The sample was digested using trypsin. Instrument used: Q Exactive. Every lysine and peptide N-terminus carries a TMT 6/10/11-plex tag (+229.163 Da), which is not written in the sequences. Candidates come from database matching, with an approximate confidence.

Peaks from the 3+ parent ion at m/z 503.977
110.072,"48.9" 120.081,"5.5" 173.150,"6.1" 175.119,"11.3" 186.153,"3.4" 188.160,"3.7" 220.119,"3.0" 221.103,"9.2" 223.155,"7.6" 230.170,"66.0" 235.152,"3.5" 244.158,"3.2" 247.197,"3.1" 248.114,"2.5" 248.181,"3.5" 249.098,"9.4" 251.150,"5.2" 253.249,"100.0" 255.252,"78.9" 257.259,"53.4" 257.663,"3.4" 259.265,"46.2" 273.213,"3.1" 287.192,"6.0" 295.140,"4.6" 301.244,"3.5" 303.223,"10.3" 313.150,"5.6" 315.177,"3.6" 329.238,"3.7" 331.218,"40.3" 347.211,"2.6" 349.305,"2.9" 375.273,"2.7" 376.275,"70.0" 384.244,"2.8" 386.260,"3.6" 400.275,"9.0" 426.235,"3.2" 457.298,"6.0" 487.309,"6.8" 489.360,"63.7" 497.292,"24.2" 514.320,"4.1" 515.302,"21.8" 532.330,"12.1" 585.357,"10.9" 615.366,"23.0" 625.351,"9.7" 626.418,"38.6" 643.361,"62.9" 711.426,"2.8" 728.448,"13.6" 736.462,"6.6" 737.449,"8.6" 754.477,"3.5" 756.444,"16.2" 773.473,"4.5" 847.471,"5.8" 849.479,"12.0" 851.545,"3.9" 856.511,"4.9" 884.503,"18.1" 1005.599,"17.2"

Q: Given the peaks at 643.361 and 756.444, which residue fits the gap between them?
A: Between the peaks lies a gap of 113.083, matching leucine or isoleucine (L/I), for which the residue mass is 113.084.

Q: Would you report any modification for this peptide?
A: No modifications to list.

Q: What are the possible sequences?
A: TPSQLQHLK [almost certain]

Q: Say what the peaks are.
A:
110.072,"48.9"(imm H) 120.081,"5.5"(n/a) 173.150,"6.1"(n/a) 175.119,"11.3"(n/a) 186.153,"3.4"(n/a) 188.160,"3.7"(n/a) 220.119,"3.0"(n/a) 221.103,"9.2"(n/a) 223.155,"7.6"(internal HL-CO) 230.170,"66.0"(cleaved tag) 235.152,"3.5"(n/a) 244.158,"3.2"(n/a) 247.197,"3.1"(n/a) 248.114,"2.5"(n/a) 248.181,"3.5"(n/a) 249.098,"9.4"(n/a) 251.150,"5.2"(internal HL) 253.249,"100.0"(n/a) 255.252,"78.9"(n/a) 257.259,"53.4"(n/a) 257.663,"3.4"(n/a) 259.265,"46.2"(n/a) 273.213,"3.1"(n/a) 287.192,"6.0"(n/a) 295.140,"4.6"(internal PSQ-H2O) 301.244,"3.5"(n/a) 303.223,"10.3"(a1) 313.150,"5.6"(internal PSQ) 315.177,"3.6"(n/a) 329.238,"3.7"(n/a) 331.218,"40.3"(b1) 347.211,"2.6"(n/a) 349.305,"2.9"(n/a) 375.273,"2.7"(n/a) 376.275,"70.0"(y1) 384.244,"2.8"(n/a) 386.260,"3.6"(n/a) 400.275,"9.0"(a2) 426.235,"3.2"(internal PSQL) 457.298,"6.0"(n/a) 487.309,"6.8"(a3) 489.360,"63.7"(y2) 497.292,"24.2"(b3-H2O) 514.320,"4.1"(n/a) 515.302,"21.8"(b3) 532.330,"12.1"(n/a) 585.357,"10.9"(n/a) 615.366,"23.0"(a4) 625.351,"9.7"(b4-H2O) 626.418,"38.6"(y3) 643.361,"62.9"(b4) 711.426,"2.8"(n/a) 728.448,"13.6"(a5) 736.462,"6.6"(y4-H2O) 737.449,"8.6"(y4-NH3) 754.477,"3.5"(y4) 756.444,"16.2"(b5) 773.473,"4.5"(n/a) 847.471,"5.8"(n/a) 849.479,"12.0"(n/a) 851.545,"3.9"(n/a) 856.511,"4.9"(a6) 884.503,"18.1"(b6) 1005.599,"17.2"(n/a)

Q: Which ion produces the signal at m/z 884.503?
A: It is b6 at m/z 884.503: the first 6 residues (TPSQLQ), charge 1+.

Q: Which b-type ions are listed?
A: b1, b3, b4, b5 and b6.

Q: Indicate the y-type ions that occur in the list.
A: y1, y2, y3 and y4.

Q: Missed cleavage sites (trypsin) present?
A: No site was missed.